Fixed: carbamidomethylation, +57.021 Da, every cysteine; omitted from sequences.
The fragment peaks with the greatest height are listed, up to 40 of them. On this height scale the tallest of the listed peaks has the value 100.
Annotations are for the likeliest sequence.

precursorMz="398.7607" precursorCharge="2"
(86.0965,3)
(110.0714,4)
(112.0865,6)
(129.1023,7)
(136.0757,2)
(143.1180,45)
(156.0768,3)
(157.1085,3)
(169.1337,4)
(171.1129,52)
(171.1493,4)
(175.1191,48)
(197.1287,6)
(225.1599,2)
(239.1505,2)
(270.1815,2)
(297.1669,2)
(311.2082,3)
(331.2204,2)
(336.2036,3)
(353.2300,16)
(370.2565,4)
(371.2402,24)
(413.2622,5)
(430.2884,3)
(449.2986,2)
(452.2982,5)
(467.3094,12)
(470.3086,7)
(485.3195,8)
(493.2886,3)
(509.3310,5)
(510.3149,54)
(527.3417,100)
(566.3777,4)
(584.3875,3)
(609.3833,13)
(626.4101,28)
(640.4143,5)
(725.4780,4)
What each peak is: 112.09 is R-NH3 immonium; 143.12 is a2; 157.11 is y1-H2O; 169.13 is int. VP-CO; 171.11 is b2; 175.12 is y1; 197.13 is int. VP; 270.18 is b3; 331.22 is y2; 353.23 is int. PVR; 413.26 is y3-NH3; 430.29 is y3; 452.30 is int. VPVR; 509.33 is y4-H2O; 510.31 is y4-NH3; 527.34 is y4; 609.38 is y5-NH3; 626.41 is y5; 725.48 is y6
Best hit: AVVPVRR [confident, 99%]
Elemental formula: C35H65N13O8; Theoretical neutral mass: 795.5079 Da; Explained intensity: 79%; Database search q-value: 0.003; Protein: Small ribosomal subunit protein uS5 (rps-2, P51403); Taxon: Caenorhabditis elegans; Cleavage: one end was not made by the enzyme

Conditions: In terms of species, the sample is from Caenorhabditis elegans. Experimental condition: strain: syp-4::ha(ie29); gfp::cosa-1(meIs8); genotype: HA-tagged SYP-4, GFP-tagged COSA-1; material: meiotic nuclei from germline; time: young adult (48 hours after L1); medium: peptone-enriched nematode growth medium with E. coli OP50; treatment: bait: anti-HA antibody (SYP-4::HA); extract: anti-HA immunoprecipitation, in-gel digestion. Enzymatic digestion was performed using chymotrypsin.